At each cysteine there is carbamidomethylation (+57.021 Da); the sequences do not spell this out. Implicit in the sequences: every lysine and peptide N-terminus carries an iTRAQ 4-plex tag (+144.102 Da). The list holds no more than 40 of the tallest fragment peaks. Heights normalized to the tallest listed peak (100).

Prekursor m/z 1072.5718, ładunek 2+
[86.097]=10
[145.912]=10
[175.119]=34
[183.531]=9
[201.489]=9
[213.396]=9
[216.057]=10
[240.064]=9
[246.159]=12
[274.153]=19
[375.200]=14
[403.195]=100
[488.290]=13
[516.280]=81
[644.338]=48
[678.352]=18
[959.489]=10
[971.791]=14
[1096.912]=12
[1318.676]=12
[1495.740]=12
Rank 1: EEIQPGDIVIIDQFIDR (prob. 90%)
Modified residues: only the fixed ones; Mass error: +0.4 ppm; Backbone bonds with an ion: 6 of 16; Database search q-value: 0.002; Observed mass: 2143.129 Da; Order not fixed by the main ion series: P5-D12, Q13-D16
Ion assignments: 175.119 [y1]; 678.352 [y5]; 274.153 [b1]; 403.195 [b2]; 516.280 [b3]; 644.338 [b4]; 246.159 [a1]; 375.200 [a2]; 86.097 [L/I immonium]

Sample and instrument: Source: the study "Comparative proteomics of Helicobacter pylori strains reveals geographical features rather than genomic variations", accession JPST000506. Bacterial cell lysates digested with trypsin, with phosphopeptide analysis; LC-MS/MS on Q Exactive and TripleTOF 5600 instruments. Recorded for this sample: organism: Helicobacter pylori. Enzyme: trypsin.